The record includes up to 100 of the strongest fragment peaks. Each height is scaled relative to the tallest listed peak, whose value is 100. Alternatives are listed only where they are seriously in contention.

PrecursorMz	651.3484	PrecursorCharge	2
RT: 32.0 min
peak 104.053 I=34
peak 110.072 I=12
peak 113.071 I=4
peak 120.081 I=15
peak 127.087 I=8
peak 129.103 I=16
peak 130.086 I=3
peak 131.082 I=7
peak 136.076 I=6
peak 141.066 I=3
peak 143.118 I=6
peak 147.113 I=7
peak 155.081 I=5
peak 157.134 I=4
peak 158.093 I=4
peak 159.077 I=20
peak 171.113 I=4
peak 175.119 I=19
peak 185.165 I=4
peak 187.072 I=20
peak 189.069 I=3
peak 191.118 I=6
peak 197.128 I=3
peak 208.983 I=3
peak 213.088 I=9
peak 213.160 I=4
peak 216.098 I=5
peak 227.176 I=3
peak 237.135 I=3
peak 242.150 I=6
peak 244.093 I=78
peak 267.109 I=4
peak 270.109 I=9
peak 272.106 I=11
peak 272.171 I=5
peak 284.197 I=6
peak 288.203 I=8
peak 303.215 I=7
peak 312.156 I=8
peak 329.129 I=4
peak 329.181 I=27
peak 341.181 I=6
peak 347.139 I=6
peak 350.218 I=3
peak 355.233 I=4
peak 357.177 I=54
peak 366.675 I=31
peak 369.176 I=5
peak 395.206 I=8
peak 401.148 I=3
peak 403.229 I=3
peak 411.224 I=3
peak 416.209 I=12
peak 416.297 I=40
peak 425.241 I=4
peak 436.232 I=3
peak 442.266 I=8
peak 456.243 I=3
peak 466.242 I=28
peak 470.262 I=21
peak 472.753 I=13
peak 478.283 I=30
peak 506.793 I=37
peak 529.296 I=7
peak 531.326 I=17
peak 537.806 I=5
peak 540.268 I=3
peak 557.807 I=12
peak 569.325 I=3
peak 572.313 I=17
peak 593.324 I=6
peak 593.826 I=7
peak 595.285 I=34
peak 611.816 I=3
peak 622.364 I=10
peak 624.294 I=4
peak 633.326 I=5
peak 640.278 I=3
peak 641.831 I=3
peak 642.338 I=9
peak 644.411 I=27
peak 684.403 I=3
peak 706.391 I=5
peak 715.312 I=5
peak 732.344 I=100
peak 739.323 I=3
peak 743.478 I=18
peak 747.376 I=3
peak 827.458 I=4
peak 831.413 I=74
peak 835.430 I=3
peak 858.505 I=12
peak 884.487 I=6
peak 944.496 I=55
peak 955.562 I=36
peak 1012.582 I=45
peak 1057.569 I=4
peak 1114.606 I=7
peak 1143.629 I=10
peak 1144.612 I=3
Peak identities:
mz,ion
147.113,y1 +K
303.215,y2 +R
416.297,y3 +I
531.326,y4 +D
644.411,y5 +I
743.478,y6 +V
858.505,y7 +D
955.562,y8 +P
478.283,y8 2+
1012.582,y9 +G
506.793,y9 2+
1143.629,y10 +M
572.313,y10 2+
159.077,b2 +GT
347.139,b4 +MG
129.103,y1-H2O
130.086,y1-NH3
141.066,b2-H2O
272.106,b3-H2O
329.129,b4-H2O
640.278,b7-H2O
131.082,a2
642.338,prec-H2O 2+
270.109,int(GPD)
312.156,int(PDV)
369.176,int(GPDV)
401.148,int(MGPD)
425.241,int(PDVI)
540.268,int(PDVID)
104.053,imm. M
Top candidate: GTMGPDVIDIRK
Certainty: 99%
Elemental formula: C55H96N16O18S
Explained intensity: 35%
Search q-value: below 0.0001
Measured neutral mass: 1300.682 Da
Probably co-isolated: DAGLLVHEAGYR (2+), giving y1 175.119, b2 187.072, b3 244.093, b4 357.177, y3 395.206, y4 466.242, b5 470.262, y5 595.285, b7 706.391, y6 732.344, y7 831.413, b8 835.430, y8 944.496, y10 1114.606

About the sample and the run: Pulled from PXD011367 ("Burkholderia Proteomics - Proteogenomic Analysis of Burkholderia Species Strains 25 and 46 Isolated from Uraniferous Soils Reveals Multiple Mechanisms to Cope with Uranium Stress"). Sample: Burkholderia sp. H5.7(2011). Sample details: strain: SRS-46; genome: SAMN08567954; material: cells; treatment: untreated (no uranium); dose: 0 µM uranium; time: 1 day; medium: 4 M medium with 0.04% yeast extract. Proteolysis: trypsin. Instrument used: Q Exactive.